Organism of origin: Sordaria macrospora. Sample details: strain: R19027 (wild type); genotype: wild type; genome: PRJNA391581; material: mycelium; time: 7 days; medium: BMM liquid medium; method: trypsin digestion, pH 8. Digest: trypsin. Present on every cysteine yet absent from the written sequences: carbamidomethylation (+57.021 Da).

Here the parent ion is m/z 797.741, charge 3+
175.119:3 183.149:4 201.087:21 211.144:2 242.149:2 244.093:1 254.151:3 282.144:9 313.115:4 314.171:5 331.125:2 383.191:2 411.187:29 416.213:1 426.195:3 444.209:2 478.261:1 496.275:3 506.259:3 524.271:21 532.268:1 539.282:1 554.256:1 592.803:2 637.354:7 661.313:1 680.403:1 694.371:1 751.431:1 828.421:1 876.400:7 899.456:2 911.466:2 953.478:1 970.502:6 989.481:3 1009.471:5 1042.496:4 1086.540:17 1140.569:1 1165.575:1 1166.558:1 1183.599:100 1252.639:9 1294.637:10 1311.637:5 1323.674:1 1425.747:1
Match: [Gln->pyro-Glu]-QVAELLGDASIQPPLSQEEIDR
Reliability: firm
Calculated monoisotopic mass: 2390.1965 Da
Bond coverage: 14 of 21
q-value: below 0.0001
From protein: Glutamyl-tRNA synthetase (SMACR_02684, A0A8S8ZZY1)
Protein positions: 225-246
Organism: Sordaria macrospora
Precursor neutral mass: 2390.201 Da
Stretches of unproven order: V2-A3, D8-I11, S16-Q17, E19-D21
What each peak is: [(175.12, "y1"), (183.15, "int. PL-CO"), (201.09, "int. AE"), (211.14, "int. PL"), (242.15, "int. IQ"), (244.09, "int. GDA"), (254.15, "a3"), (282.14, "b3"), (314.17, "int. AEL"), (331.13, "int. GDAS"), (383.19, "a4"), (411.19, "b4"), (496.28, "a5"), (506.26, "b5-H2O"), (524.27, "b5"), (532.27, "y4"), (637.35, "b6"), (661.31, "y5"), (694.37, "b7"), (876.40, "y7"), (989.48, "y8"), (1086.54, "y9"), (1140.57, "y21++"), (1165.58, "y10-H2O"), (1166.56, "y10-NH3"), (1183.60, "y10"), (1294.64, "y11-NH3"), (1311.64, "y11")]